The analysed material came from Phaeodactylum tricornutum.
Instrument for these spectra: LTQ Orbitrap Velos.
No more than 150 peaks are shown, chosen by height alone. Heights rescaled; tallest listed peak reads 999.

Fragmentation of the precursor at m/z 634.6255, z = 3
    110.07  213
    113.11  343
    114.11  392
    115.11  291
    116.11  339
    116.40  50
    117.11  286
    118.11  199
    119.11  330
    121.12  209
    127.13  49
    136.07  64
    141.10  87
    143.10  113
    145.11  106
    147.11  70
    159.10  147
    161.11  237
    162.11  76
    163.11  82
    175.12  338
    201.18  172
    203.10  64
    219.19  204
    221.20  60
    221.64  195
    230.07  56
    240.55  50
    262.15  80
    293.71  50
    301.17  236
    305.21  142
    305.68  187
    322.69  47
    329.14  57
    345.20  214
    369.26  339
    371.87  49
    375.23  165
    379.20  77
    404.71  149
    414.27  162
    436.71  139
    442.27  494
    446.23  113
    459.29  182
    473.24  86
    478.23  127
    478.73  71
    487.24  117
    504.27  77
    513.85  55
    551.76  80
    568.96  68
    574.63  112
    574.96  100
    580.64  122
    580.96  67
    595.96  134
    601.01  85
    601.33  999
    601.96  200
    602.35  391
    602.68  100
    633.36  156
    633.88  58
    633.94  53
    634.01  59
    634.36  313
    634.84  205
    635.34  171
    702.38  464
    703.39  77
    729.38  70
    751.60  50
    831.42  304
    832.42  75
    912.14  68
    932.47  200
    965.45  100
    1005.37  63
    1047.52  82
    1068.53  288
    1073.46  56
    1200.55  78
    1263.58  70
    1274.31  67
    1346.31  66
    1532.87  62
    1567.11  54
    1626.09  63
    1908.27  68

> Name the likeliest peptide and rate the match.
(itraq8)-HVS(ph)M(ox)DTETPELSR, very high

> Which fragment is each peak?
175.12,y1
262.15,y2
375.23,y3
504.27,y4
601.33,y5
301.17,y5++
702.38,y6
831.42,y7
932.47,y8
442.27,b1
221.64,b1++
305.68,b3-H3PO4++
379.20,b4-H3PO4++
436.71,b5-H3PO4++
551.76,b7-H3PO4++
414.27,a1
601.96,precursor-H3PO4+++
110.07,imm. H
305.21,cleaved tag
113.11,reporter
114.11,reporter
115.11,reporter
116.11,reporter
117.11,reporter
118.11,reporter
119.11,reporter
121.12,reporter
703.39,y6 isotope
832.42,y7 isotope

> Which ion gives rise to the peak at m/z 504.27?
m/z 504.27 is y4: the last 4 residues (ELSR), charge 1+.

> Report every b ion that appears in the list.
b1.

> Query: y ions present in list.
y1, y2, y3, y4, y5, y6, y7 and y8.

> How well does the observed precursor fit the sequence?
The mass error is +0.1 ppm, as the calculated m/z is 634.6254.